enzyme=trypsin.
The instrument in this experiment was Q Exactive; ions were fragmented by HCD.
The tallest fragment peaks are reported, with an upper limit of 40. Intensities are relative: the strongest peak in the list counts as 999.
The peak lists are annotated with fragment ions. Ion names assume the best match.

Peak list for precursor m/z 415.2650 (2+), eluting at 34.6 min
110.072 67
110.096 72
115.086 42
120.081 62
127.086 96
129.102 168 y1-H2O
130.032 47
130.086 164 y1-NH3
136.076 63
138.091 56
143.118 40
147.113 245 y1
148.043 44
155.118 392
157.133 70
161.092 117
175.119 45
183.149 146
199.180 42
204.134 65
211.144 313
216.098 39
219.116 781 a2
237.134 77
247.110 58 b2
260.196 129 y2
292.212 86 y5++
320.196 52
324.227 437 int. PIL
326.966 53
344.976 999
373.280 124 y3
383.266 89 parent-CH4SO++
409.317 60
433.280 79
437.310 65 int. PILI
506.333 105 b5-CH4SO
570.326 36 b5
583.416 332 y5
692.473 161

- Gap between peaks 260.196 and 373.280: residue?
  Observed 113.084, residue mass 113.084, matched to leucine or isoleucine (L/I).

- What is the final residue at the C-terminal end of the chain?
  Residue: lysine (K).

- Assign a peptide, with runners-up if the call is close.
  M[Oxidation]VPILIK, 99%

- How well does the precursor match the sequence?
  Compared with the calculated m/z (415.2644), the error amounts to +1.4 ppm.

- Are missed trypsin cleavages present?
  Missed cleavages: none.

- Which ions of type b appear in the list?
  b2 and b5.

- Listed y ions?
  y1, y2, y3 and y5.